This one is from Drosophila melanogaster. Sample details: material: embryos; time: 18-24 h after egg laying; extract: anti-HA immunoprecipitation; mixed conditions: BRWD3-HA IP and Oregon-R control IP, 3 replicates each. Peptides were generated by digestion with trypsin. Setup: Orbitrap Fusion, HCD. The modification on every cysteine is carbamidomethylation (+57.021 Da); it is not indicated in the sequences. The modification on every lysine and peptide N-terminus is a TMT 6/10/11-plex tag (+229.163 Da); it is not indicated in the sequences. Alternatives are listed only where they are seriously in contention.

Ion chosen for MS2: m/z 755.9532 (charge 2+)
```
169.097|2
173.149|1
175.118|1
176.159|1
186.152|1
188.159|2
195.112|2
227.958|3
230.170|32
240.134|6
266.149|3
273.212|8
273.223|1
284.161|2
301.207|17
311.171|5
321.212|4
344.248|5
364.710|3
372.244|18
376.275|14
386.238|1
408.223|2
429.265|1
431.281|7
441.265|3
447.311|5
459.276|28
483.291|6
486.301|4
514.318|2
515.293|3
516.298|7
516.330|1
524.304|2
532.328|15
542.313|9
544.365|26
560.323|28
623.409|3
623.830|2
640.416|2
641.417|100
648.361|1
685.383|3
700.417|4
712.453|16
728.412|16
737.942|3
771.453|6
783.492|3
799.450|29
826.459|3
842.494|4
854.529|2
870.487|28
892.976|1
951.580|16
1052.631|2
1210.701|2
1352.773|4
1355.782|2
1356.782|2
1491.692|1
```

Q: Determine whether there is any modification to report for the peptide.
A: No, nothing to report.

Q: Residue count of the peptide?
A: It has 12 residues.

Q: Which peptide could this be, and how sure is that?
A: AASTPAAAPPAK
Conf.: 99%
Other possibilities: n/a

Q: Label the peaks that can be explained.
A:
169.097	int(PA)
195.112	int(PP)
230.170	tag ion
240.134	int(PAA)
266.149	int(APP)
273.212	a1
301.207	b1
311.171	int(PAAA)
344.248	a2
372.244	b2
376.275	y1
408.223	int(PAAAP)
431.281	a3
441.265	b3-H2O
447.311	y2
459.276	b3
532.328	a4
542.313	b4-H2O
544.365	y3
560.323	b4
623.409	y4-H2O
641.417	y4
700.417	a6
712.453	y5
728.412	b6
771.453	a7
783.492	y6
799.450	b7
842.494	a8
854.529	y7
870.487	b8
951.580	y8
1052.631	y9
1210.701	y11

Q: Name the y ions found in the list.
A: y1, y2, y3, y4, y5, y6, y7, y8, y9 and y11.